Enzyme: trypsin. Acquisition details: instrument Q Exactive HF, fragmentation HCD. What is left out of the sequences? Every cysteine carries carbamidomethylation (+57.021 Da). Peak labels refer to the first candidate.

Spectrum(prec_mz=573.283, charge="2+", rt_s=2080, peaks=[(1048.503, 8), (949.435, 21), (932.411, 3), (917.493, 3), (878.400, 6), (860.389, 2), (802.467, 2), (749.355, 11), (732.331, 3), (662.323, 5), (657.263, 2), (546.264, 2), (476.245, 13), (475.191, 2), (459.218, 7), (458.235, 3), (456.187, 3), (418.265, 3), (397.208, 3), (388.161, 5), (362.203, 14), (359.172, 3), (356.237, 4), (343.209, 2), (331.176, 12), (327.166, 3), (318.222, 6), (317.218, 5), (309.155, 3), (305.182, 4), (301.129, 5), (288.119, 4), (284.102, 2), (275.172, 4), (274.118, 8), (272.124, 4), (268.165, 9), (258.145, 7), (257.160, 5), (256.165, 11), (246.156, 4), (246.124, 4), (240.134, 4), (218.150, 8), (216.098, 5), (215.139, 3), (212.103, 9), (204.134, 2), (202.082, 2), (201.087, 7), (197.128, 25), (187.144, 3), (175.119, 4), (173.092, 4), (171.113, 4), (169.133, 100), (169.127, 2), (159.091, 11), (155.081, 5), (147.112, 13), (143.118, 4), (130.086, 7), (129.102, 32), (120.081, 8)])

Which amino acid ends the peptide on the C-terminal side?
Lysine (K).

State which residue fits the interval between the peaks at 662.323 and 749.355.
Subtraction gives 87.032, which matches the residue mass of serine (S) (87.032).

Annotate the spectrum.
mz,ion
147.11,y(1)
275.17,y(2)
362.20,y(3)
476.25,y(4)
662.32,y(5)
749.36,y(6)
878.40,y(7)
949.44,y(8)
1048.50,y(9)
197.13,b(2)
268.17,b(3)
397.21,b(4)
129.10,y(1)-H2O
130.09,y(1)-NH3
257.16,y(2)-H2O
258.15,y(2)-NH3
458.24,y(4)-H2O
459.22,y(4)-NH3
732.33,y(6)-NH3
860.39,y(7)-H2O
932.41,y(8)-NH3
169.13,a(2)
143.12,int(VA-CO)
171.11,int(VA)
173.09,int(AE-CO)
201.09,int(AE)
202.08,int(NS)
216.10,int(SQ)
246.12,int(SW-CO)
274.12,int(SW)
288.12,int(AES)
301.13,int(WN)
388.16,int(SWN)
475.19,int(SWNS)
159.09,imm(W)

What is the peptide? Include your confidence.
PVAESWNSQK
Posterior probability: 0.99
Competing matches: n/a

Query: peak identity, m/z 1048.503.
The peak at m/z 1048.503 comes from y(9), that is, the last 9 residues (VAESWNSQK), charge 1+.

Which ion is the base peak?
m/z: 169.133 | Ion: a(2) | Description: the first 2 residues (PV), charge 1+, minus CO

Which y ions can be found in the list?
y1, y2, y3, y4, y5, y6, y7, y8 and y9.

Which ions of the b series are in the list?
b2, b3 and b4.